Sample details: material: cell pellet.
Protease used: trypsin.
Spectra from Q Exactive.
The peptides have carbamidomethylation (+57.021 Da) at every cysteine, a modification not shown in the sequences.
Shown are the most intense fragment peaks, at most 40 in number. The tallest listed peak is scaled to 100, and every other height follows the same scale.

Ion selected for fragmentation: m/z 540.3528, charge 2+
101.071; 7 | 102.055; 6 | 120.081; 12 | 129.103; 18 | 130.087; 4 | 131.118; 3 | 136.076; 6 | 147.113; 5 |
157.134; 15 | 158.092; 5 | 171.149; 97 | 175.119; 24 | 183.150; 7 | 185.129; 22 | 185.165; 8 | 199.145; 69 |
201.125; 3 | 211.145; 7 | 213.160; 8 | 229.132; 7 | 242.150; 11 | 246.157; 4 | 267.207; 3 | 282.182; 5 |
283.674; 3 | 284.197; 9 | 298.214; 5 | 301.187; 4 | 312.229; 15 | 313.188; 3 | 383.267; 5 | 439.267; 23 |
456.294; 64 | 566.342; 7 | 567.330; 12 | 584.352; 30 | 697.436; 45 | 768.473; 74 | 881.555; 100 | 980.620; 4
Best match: VVLAIQPLAR
Confidence: 99%
Could also be: none in contention
Mods: none | Calculated monoisotopic mass: 1078.6863 Da | Precursor mass error: +4.4 ppm | Share of listed intensity explained: 90% | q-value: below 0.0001 | Source protein: Elongation factor G (fusA, A0A0B7GUM4) | Measured neutral mass: 1078.691 Da | Order not shown by the fragments: P7-L8
Identified fragments: y1 175.119, y2 246.157, y4 456.294, y5 584.352, y6 697.436, y7 768.473, y8 881.555, y9 980.620, b2 199.145, b3 312.229, b4 383.267, y1-NH3 158.092, y2-NH3 229.132, y4-NH3 439.267, y5-NH3 567.330, a2 171.149, LA-CO internal 157.134, PL-CO internal 183.150, LA internal 185.129, VL-CO internal 185.165, PL internal 211.145, VL internal 213.160, IQ internal 242.150, PLA internal 282.182, VLA internal 284.197, LAI internal 298.214, AIQ internal 313.188, Q immonium 101.071